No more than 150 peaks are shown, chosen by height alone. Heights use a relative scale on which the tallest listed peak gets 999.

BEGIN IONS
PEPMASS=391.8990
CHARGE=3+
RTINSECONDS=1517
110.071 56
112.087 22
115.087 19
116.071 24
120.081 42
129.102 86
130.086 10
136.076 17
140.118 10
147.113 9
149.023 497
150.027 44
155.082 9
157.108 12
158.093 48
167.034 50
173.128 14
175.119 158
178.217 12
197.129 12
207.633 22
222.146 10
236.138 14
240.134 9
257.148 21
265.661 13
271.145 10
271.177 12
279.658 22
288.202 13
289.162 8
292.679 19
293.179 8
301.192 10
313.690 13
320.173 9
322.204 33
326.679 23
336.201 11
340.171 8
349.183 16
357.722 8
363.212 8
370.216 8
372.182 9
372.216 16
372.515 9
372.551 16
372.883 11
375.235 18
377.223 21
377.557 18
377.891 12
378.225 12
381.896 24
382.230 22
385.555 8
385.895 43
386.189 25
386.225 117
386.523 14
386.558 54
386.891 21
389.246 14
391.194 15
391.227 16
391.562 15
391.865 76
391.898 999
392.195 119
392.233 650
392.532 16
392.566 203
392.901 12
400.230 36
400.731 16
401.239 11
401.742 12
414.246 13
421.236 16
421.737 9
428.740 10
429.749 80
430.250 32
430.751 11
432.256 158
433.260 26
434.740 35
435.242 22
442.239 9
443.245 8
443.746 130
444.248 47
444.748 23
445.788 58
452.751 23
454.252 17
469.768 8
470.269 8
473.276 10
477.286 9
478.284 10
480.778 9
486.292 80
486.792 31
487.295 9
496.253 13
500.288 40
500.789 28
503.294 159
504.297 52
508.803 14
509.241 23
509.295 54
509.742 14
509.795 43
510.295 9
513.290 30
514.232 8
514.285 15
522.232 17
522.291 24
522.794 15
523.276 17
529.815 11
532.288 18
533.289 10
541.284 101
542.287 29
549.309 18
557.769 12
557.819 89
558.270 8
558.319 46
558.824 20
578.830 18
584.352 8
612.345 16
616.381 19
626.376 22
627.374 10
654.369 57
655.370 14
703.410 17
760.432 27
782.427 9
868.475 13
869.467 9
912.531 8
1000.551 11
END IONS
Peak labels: 175.119 [y1]; 288.202 [y2]; 375.235 [y3]; 432.256 [y4]; 503.294 [y5]; 616.381 [y6]; 703.410 [y7]; 760.432 [y8]; 509.295 [y10++]; 207.633 [b3++]; 279.658 [b5++]; 336.201 [b6++]; 400.230 [b8++]; 443.746 [b9++]; 500.288 [b10++]; 157.108 [y1-H2O]; 158.093 [y1-NH3]; 271.177 [y2-NH3]; 414.246 [y4-H2O]; 1000.551 [y10-NH3]; 454.252 [b4-NH3]; 541.284 [b5-NH3]; 271.145 [b5-NH3++]; 654.369 [b6-NH3]; 782.427 [b8-NH3]; 868.475 [b9-H2O]; 869.467 [b9-NH3]; 434.740 [b9-H2O++]; 385.895 [p-H2O+++]; 386.225 [p-NH3+++]; 391.898 [p+++]; 112.087 [imm(R-NH3)]; 386.558 [p-NH3+++ isotope]; 386.891 [p-NH3+++ 2nd isotope]; 392.233 [p+++ isotope]; 392.566 [p+++ 2nd isotope]; 392.901 [p+++ 3rd isotope]; 400.731 [b8++ isotope]; 433.260 [y4 isotope]; 435.242 [b9-H2O++ isotope]; 444.248 [b9++ isotope]; 444.748 [b9++ 2nd isotope]; 500.789 [b10++ isotope]; 504.297 [y5 isotope]; 509.795 [y10++ isotope]; 510.295 [y10++ 2nd isotope]; 542.287 [b5-NH3 isotope]; 655.370 [b6-NH3 isotope]
Proposed sequence: RTRGSLAGSLR
Certainty: 99%
PTMs: none
Molecular formula: C47H88N20O15
Bond coverage: 9 of 10
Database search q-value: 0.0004
Protein's organism: Homo sapiens
Neutral mass: 1172.675 Da

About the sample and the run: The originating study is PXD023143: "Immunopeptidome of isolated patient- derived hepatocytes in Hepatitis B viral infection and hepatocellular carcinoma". The sample was taken from Homo sapiens. Recorded for this sample: extract: HLA-I bound peptides (immunoprecipitation). No enzymatic digestion preceded the measurement of these peptides. These are HCD spectra acquired on Orbitrap Fusion Lumos.